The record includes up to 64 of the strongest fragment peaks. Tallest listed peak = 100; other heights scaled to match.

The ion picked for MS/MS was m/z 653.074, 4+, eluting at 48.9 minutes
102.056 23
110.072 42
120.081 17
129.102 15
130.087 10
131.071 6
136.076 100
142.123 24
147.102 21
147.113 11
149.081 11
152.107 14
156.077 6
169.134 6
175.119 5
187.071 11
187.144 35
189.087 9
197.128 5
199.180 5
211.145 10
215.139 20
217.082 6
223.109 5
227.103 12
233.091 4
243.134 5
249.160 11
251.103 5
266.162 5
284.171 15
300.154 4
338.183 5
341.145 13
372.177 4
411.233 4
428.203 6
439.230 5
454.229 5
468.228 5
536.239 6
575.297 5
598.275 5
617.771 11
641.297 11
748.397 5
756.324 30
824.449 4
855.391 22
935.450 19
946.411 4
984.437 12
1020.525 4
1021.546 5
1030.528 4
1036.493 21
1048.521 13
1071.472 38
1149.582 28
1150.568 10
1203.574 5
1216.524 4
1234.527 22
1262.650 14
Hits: {"LTSLHPEIEELLYSEVDNNEHK": "almost certain"}
Chemical formula: C114H177N29O41; Calculated mass: 2608.2657 Da; Share of listed intensity explained: 68%; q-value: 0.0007; Neutral mass: 2608.267 Da; Residues whose order the peaks leave open: L1-T2, S3-E9, N18-E20
Identified fragments: y1 +K at 147.11 | y2 +H at 284.17 | y5 +NNE at 641.30 | y6 +D at 756.32 | y7 +V at 855.39 | y7 2+ at 428.20 | y8 +E at 984.44 | y9 +S at 1071.47 | y9 2+ at 536.24 | y10 +Y at 1234.53 | y10 2+ at 617.77 | b2 +LT at 215.14 | b9 at 1020.53 | b10 +E at 1149.58 | b10 2+ at 575.30 | b11 +L at 1262.65 | y1-H2O at 129.10 | y1-NH3 at 130.09 | y2-H2O at 266.16 | y10-H2O at 1216.52 | b2-H2O at 197.13 | a2 at 187.14 | int TS at 189.09 | int SE at 217.08 | int YS-CO at 223.11 | int PE at 227.10 | int YS-H2O at 233.09 | int EI at 243.13 | int YS at 251.10 | int SLH at 338.18 | int EIE at 372.18 | int TSLH at 439.23 | int PEIEE at 598.28 | immonium E at 102.06 | immonium H at 110.07 | immonium Y at 136.08

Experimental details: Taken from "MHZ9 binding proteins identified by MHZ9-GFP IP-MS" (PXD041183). Sampled organism(s): Oryza sativa. Enzymatic digestion was performed using trypsin. Measurements were performed with Q Exactive as the instrument.